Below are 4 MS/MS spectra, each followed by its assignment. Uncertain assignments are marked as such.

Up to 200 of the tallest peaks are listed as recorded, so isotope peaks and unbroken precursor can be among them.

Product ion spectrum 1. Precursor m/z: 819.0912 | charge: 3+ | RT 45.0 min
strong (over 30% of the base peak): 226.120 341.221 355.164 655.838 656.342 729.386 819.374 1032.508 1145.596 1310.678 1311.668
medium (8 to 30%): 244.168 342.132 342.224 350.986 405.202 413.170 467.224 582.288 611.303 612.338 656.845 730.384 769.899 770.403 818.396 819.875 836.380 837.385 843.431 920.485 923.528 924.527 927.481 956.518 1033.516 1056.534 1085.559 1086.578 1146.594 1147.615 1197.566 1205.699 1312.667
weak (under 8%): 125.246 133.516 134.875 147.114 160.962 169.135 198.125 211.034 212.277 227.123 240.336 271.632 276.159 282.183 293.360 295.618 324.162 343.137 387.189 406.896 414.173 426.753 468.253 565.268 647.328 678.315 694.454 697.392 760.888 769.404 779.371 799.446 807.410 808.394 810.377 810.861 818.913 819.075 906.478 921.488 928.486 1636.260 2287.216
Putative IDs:
  PQPPEETGPVLPQEINPQVEEK - confident
Modified residues: none; Precursor error: +9.7 ppm
Ions assigned:
y1: 147.114
y2: 276.159
y3: 405.202
y6: 729.386
y7: 843.431
y8: 956.518
y9: 1085.559
y11: 1310.678
y11(2+): 655.838
b2: 226.120
b6: 678.315
b7: 779.371
b8: 836.380
b10: 1032.508
b11: 1145.596
y3-H2O: 387.189
y11-NH3(2+): 647.328
a2: 198.125
a8: 808.394
internal-PQE: 355.164
internal-LPQE: 468.253
b2+i: 227.123
y11(2+)+i: 656.342
y11(2+)+2i: 656.845
y6+i: 730.384
b8+i: 837.385
b10+i: 1033.516
b11+i: 1146.594

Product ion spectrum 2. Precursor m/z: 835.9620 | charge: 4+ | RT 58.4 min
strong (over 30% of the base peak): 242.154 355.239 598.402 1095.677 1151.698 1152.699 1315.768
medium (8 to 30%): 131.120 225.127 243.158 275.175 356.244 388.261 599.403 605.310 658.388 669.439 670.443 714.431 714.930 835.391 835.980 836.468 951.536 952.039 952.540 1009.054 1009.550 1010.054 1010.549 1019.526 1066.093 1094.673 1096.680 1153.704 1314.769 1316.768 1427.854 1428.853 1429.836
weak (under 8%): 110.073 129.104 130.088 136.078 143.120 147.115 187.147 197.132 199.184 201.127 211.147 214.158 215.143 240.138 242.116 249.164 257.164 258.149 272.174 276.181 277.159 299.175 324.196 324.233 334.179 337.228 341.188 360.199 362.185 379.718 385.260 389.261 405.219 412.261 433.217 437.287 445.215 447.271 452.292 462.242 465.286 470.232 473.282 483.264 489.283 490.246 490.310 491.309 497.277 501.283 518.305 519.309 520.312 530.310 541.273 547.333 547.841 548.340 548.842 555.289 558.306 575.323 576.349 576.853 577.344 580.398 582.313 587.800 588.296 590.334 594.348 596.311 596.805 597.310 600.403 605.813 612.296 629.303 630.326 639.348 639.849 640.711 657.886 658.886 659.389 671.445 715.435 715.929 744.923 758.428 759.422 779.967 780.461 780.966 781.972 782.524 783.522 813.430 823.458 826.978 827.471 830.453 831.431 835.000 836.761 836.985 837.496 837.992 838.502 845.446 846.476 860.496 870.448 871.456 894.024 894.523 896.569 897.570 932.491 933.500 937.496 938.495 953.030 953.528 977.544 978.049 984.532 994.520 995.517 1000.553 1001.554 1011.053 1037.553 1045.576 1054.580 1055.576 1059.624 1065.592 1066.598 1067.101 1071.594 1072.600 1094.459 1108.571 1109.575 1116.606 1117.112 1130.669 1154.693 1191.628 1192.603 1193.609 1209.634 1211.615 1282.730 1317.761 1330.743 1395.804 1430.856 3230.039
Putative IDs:
  [Acetyl]-GIQGVVEAYQSC[Carbamidomethyl]LPKLQLYGPTNIAPIIQK - probable
Modified residues: acetylation on the N-terminus and carbamidomethylation on C12; Precursor error: +8.6 ppm
Ions assigned:
y1: 147.115
y2: 275.175
y3: 388.261
y5: 598.402
y6: 669.439
y7: 782.524
y8: 896.569
y10: 1094.673
y10(2+): 547.841
y11: 1151.698
y11(2+): 576.349
y12: 1314.769
y12(2+): 657.886
y13: 1427.854
y13(2+): 714.431
b3: 341.188
b5: 497.277
y1-H2O: 129.104
y1-NH3: 130.088
y2-H2O: 257.164
y2-NH3: 258.149
y9-H2O(2+): 490.310
internal-IQG: 299.175
internal-PII: 324.233
internal-LYG: 334.179
internal-LQL: 355.239
internal-QLY: 405.219
internal-PIIQ: 452.292
internal-QLYG: 462.242
internal-LQLY: 518.305
imm(Y): 136.078
y2+i: 276.181
internal-LQL+i: 356.244
y3+i: 389.261
internal-LQLY+i: 519.309
y10(2+)+i: 548.340
y10(2+)+2i: 548.842
y11(2+)+i: 576.853
y5+i: 599.403
y5+2i: 600.403
y6+i: 670.443
y6+2i: 671.445
y7+i: 783.522
y8+i: 897.570
y10+i: 1095.677
y10+2i: 1096.680
y11+i: 1152.699
y11+2i: 1153.704
y12+i: 1315.768
y12+2i: 1316.768
y12+3i: 1317.761
y13+i: 1428.853

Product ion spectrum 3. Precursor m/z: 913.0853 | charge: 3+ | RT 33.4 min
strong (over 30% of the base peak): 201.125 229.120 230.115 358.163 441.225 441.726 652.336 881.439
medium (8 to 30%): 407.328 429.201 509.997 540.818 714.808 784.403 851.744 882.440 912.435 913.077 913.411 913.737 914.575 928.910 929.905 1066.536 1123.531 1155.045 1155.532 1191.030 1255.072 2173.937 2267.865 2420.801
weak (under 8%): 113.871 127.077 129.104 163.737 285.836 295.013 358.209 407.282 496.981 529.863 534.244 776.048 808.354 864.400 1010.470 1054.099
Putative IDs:
  DLEAPM[Oxidation]DETHKESDLEPPEEAKPN - probable
Modified residues: oxidation on M6; Precursor error: +9.8 ppm
Ions assigned:
y2: 230.115
y3: 358.209
y7: 784.403
y8: 881.439
y8(2+): 441.225
y9: 1010.470
y20(2+): 1155.045
y22(2+): 1255.072
b2: 229.120
b3: 358.163
b4: 429.201
b16(2+): 928.910
y8-NH3: 864.400
a2: 201.125
p(3+): 913.077
internal-PPEEAK: 652.336
y8(2+)+i: 441.726
y8+i: 882.440
p(3+)+i: 913.411

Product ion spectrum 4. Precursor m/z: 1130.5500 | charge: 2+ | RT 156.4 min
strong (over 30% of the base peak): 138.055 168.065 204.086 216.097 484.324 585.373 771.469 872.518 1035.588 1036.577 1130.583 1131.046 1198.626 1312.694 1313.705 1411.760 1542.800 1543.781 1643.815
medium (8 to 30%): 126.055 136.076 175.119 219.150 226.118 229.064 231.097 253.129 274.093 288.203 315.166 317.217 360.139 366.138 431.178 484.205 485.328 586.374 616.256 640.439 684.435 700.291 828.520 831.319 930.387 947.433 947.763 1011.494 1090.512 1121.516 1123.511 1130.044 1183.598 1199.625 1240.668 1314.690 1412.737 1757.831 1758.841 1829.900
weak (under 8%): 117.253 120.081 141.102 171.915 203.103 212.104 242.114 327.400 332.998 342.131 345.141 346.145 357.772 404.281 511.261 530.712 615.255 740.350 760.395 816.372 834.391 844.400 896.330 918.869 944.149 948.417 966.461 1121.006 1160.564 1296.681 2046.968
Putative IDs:
  TEEAAN[Deamidated]TMVNYYTSVTPVLR - likely
  TEEAANTMVNYYTSVTPVLR picked at isotope +1 - unlikely
Ions assigned for the first candidate:
y1: 175.119
y2: 288.203
y4: 484.324
y5: 585.373
y6: 684.435
y7: 771.469
y8: 872.518
y9: 1035.588
y10: 1198.626
y11: 1312.694
y12: 1411.760
y13: 1542.800
y16: 1829.900
b2: 231.097
b3: 360.139
b4: 431.178
b3-H2O: 342.131
b5-H2O: 484.205
b8-H2O: 831.319
b9-H2O: 930.387
a2: 203.103
imm(Y): 136.076
y4+i: 485.328
y5+i: 586.374
y10+i: 1199.625
y11+i: 1313.705

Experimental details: The sample comes from Homo sapiens. The method of fragmentation was HCD.